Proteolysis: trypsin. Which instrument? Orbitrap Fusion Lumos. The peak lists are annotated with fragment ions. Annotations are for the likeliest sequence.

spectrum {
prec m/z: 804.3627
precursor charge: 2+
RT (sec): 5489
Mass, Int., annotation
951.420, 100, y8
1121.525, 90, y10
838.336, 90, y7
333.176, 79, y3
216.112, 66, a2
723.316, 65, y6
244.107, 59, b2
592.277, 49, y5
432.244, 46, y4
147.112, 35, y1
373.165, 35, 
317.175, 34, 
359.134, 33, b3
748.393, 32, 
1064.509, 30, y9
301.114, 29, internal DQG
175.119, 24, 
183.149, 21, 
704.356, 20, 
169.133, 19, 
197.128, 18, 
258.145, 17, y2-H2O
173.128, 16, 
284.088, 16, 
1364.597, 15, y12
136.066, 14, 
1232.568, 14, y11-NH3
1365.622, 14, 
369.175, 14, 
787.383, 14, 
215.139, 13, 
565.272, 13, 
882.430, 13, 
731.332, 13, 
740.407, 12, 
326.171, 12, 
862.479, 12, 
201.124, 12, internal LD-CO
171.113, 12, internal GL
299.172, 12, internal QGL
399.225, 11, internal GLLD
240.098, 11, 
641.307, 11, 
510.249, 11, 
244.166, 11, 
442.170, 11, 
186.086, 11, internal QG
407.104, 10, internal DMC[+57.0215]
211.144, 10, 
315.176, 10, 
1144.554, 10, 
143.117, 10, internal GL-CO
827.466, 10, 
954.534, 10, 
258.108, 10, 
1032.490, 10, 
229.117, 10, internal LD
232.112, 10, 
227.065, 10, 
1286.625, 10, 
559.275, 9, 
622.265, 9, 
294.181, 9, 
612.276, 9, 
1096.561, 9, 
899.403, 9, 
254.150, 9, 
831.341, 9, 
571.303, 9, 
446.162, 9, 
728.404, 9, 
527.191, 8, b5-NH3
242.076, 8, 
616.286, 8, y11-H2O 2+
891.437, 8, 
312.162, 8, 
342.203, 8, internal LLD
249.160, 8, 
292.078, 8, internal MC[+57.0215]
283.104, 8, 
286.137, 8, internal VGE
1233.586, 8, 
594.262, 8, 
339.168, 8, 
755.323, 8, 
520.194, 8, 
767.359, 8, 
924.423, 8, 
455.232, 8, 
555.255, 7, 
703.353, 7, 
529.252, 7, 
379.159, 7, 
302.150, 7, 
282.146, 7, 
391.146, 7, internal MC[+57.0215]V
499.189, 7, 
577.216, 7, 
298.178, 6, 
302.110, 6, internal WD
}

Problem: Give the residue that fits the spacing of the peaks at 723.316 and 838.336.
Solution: With a residue mass of 115.027, aspartate (D) matches the gap of 115.020.

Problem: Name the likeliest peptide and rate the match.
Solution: GWDQGLLDMC[+57.0215]VGEK
Estimated probability: 0.99

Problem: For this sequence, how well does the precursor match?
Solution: Compared with the calculated m/z (804.3633), the error amounts to -0.7 ppm.

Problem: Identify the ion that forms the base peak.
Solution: m/z 951.420 = y8; the last 8 residues (LDMCVGEK), charge 1+.

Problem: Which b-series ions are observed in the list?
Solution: b2 and b3.